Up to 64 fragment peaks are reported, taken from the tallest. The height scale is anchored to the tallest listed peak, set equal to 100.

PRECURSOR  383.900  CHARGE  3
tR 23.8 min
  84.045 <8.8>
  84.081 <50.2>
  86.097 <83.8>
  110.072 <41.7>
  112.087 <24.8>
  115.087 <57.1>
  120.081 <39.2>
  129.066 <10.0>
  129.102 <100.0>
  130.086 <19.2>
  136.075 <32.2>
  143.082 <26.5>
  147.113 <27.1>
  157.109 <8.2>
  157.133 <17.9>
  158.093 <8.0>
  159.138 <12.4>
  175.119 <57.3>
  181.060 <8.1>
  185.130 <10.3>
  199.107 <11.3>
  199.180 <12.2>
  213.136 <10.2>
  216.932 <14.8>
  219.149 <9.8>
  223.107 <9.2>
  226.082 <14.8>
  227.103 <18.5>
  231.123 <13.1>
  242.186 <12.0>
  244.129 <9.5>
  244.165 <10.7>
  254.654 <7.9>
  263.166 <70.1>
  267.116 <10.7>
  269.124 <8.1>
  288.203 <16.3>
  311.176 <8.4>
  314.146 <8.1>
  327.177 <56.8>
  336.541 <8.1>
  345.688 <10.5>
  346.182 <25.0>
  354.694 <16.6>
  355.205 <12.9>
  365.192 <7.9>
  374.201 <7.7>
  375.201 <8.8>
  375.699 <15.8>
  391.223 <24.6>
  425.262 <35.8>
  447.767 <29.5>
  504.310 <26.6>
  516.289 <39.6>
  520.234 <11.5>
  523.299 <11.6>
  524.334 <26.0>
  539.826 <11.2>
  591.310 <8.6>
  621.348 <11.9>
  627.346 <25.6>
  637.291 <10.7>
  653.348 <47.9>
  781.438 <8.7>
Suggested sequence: AALLKHGLGNR [firm]
Elemental formula: C50H88N18O13
Monoisotopic mass: 1148.6778 Da
Backbone bonds with an ion: 8 of 10
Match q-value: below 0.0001
Source protein: Delta-aminolevulinic acid dehydratase (Alad, P10518)
Residues: 180-190
Annotation: K-NH3 immonium = 84.081 | L/I immonium = 86.097 | H immonium = 110.072 | R-NH3 immonium = 112.087 | a2 = 115.087 | b2 = 143.082 | y1-H2O = 157.109 | y1-NH3 = 158.093 | y1 = 175.119 | y6(2+) = 327.177 | y9(3+) = 336.541 | y3 = 346.182 | HGLG internal = 365.192 | y7(2+) = 391.223 | y8(2+) = 447.767 | y9(2+) = 504.310 | y5 = 516.289 | y10(2+) = 539.826 | y6 = 653.348 | y7 = 781.438

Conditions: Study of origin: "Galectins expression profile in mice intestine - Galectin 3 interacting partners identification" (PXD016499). Sample from Mus musculus. Conditions of this sample: strain: C57BL/6; material: jejunum enterocytes. Protein cleavage by trypsin. Fragmentation type: HCD.